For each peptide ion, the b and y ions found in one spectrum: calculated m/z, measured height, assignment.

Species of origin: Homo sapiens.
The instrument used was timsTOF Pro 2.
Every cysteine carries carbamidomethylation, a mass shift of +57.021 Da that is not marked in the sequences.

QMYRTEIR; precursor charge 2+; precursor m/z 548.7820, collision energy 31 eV
m/z 922.445: 981 (b_7)
m/z 809.361: 1000 (b_6)
m/z 680.318: 904 (b_5)
m/z 579.271: 289 (b_4)
m/z 518.293: 961 (y_4)
m/z 417.246: 461 (y_3)
m/z 288.203: 615 (y_2)
m/z 260.106: 750 (b_2)

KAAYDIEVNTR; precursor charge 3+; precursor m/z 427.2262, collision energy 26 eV
m/z 791.393: 387 (b_7)
m/z 662.351: 373 (b_6)
m/z 618.321: 1000 (y_5)
m/z 549.267: 773 (b_5)
m/z 489.278: 800 (y_4)
m/z 434.240: 160 (b_4)
m/z 396.200: 320 (b_7^2)
m/z 390.210: 413 (y_3)
m/z 271.176: 307 (b_3)

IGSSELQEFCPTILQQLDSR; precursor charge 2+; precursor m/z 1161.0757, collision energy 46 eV
m/z 1606.789: 296 (y_13)
m/z 1477.747: 296 (y_12)
m/z 1349.604: 366 (b_12)
m/z 1330.678: 183 (y_11)
m/z 1170.648: 197 (y_10)
m/z 1151.504: 141 (b_10)
m/z 991.473: 394 (b_9)
m/z 972.547: 521 (y_8)
m/z 859.463: 141 (y_7)
m/z 844.405: 648 (b_8)
m/z 746.379: 366 (y_6)
m/z 715.362: 324 (b_7)
m/z 618.321: 296 (y_5)
m/z 587.304: 408 (b_6)
m/z 490.262: 282 (y_4)
m/z 474.219: 1000 (b_5)
m/z 377.178: 366 (y_3)
m/z 262.151: 831 (y_2)

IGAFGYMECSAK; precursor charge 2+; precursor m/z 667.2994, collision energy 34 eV
m/z 1220.507: 818 (y_11)
m/z 1163.486: 248 (y_10)
m/z 1092.449: 190 (y_9)
m/z 945.380: 579 (y_8)
m/z 888.359: 1000 (y_7)
m/z 725.296: 413 (y_6)
m/z 594.255: 537 (y_5)
m/z 465.213: 595 (y_4)
m/z 446.240: 198 (b_5)
m/z 389.218: 91 (b_4)
m/z 305.182: 512 (y_3)
m/z 242.150: 182 (b_3)